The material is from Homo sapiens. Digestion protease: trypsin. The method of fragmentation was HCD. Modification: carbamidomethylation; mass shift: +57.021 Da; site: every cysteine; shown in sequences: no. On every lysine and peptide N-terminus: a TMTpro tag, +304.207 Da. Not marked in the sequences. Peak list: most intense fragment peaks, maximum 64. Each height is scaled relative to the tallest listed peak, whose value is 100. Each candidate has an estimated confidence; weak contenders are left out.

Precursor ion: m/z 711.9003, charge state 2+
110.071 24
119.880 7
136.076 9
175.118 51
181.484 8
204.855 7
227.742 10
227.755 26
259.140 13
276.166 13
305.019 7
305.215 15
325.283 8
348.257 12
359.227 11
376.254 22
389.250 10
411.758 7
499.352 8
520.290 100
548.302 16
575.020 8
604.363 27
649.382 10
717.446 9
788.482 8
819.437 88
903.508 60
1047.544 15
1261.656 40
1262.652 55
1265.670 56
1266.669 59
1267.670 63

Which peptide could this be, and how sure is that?
#1 ALDLADMITR (prob. 99%)

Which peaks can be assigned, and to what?
520.290  y4+
819.437  y7+
903.508  b6+
175.118  y1+
604.363  b3+
376.254  b1+
305.215  whole tag
1047.544  y9+
259.140  y2-NH3+
276.166  y2+
348.257  a1+
389.250  y3+
717.446  b4+
788.482  b5+

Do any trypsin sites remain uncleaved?
None.

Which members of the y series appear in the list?
y1, y2, y3, y4, y7 and y9.